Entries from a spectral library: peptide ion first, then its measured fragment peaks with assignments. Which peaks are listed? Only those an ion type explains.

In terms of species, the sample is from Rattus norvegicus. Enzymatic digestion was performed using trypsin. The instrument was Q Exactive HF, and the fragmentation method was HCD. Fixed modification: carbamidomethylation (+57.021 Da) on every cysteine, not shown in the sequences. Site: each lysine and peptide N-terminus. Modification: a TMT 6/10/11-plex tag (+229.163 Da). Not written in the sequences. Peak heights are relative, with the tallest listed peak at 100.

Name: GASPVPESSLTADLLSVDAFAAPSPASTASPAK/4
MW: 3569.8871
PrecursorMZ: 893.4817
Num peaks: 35
120.081 9 immonium F
169.097 6 AP internal
185.092 6 SP internal
227.102 5 PE internal
230.170 12 cleaved tag
256.129 6 ASP internal
272.686 9 y3++
288.118 6 TAD internal
353.182 10 APSP internal
376.276 15 y1+
401.205 5 LTAD internal
405.175 7 DAFA internal
445.260 8 b3+
447.316 6 y2+
529.806 21 y9++
544.368 62 y3+
612.842 6 y11-H2O++
613.391 6 y4-H2O+
621.849 31 y11++
631.399 49 y4+
641.383 100 b5+
657.368 14 y12++
702.437 17 y5+
803.482 13 y6+
867.480 9 b7+
890.518 11 y7+
954.517 7 b8+
1023.537 6 b9-H2O+
1041.545 8 b9+
1058.609 14 y9+
1154.625 11 b10+
1224.677 6 y11-H2O+
1242.690 32 y11+
1326.716 5 b12+
1441.730 8 b13+
Confidence: 0.99

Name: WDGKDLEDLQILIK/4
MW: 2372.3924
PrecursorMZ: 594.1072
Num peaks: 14
101.072 3 immonium Q
102.056 4 immonium E
159.092 27 immonium W
230.170 11 cleaved tag
376.276 93 y1+
489.361 100 y2+
530.799 5 b5++
587.339 4 b6++
602.445 12 y3+
651.858 4 b7++
709.373 16 b8++
715.528 4 y4+
765.910 7 b9++
829.948 18 b10++
Confidence: 0.99

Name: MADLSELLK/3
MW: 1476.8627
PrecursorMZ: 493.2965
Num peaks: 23
102.055 26 immonium E
183.112 2 LS-H2O internal
199.071 9 SE-H2O internal
201.123 2 LS internal
217.082 7 SE internal
230.171 16 cleaved tag
245.184 3 y2++
361.210 5 b1+
376.276 100 y1+
432.249 5 b2+
489.360 92 y2+
547.275 52 b3+
602.445 23 y3+
632.364 2 a4+
660.359 23 b4+
713.476 2 y4-H2O+
719.392 2 a5+
729.380 25 b5-H2O+
747.390 20 b5+
848.439 9 a6+
858.425 7 b6-H2O+
876.434 57 b6+
989.518 7 b7+
Confidence: 0.99